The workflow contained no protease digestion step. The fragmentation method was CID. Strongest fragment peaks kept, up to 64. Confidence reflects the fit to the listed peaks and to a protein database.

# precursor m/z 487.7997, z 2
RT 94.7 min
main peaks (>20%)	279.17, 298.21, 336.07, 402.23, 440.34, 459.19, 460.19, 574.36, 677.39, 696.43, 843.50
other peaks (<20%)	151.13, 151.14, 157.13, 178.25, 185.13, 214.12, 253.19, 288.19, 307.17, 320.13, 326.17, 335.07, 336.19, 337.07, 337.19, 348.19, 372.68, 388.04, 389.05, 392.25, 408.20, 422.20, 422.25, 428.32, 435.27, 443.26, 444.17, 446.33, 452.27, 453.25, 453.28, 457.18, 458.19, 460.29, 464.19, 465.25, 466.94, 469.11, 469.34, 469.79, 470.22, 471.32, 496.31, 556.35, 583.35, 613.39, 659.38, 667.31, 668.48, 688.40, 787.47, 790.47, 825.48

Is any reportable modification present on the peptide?
Nope.

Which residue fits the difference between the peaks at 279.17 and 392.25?
With a residue mass of 113.08, leucine or isoleucine (L/I) matches the gap of 113.08.

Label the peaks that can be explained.
y2 +FL	279.17
y3 +I	392.25
y6 +PTS	677.39
y7 +L	790.47
b2 +AI	185.13
b3 +L	298.21
b5 +PT	496.31
b6 +S	583.35
b7 +I	696.43
b8 +F	843.50
y6-H2O	659.38
b8-H2O	825.48
a2	157.13

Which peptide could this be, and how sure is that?
AILPTSIFL
Conf.: almost certain
Likely interfering peptide: FLSLINVGL (2+, m/z 488.30): y3 288.19, b3 348.19, y4 402.23, b5 574.36, b6 688.40, b7 787.47